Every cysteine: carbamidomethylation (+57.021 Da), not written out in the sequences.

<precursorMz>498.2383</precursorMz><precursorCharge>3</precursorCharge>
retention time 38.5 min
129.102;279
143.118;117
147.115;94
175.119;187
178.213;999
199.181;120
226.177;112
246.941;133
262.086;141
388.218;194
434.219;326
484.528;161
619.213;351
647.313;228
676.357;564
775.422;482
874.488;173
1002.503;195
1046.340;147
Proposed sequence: TCNNEVVK[GG]MQR (prob. 0.99)
Modifications: a diglycine remnant of ubiquitin on K8; Chemical formula: C58H101N21O21S2; Theoretical neutral mass: 1491.6922 Da; Matched intensity: 48%; Protein match: Mediator of RNA polymerase II transcription subunit 6 (MED6, O75586); Organism: Homo sapiens; Stretches of unproven order: T1-C2, N3-E5, M9-Q10
Ion assignments: y4 = 676.36; y5 = 775.42; b5 = 619.21; y3 = 434.22; y5++ = 388.22; y1 = 175.12; y6 = 874.49; b2 = 262.09

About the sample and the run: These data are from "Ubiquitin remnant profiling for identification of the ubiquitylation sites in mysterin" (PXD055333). organism=Homo sapiens. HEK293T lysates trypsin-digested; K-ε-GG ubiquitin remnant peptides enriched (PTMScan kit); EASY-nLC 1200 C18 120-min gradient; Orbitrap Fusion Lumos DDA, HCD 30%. Experimental condition: strain: HEK293T; material: cells; extract: K-ε-GG ubiquitin remnant peptide enrichment. Digested with trypsin. Instrument and fragmentation method: Orbitrap Fusion Lumos, HCD.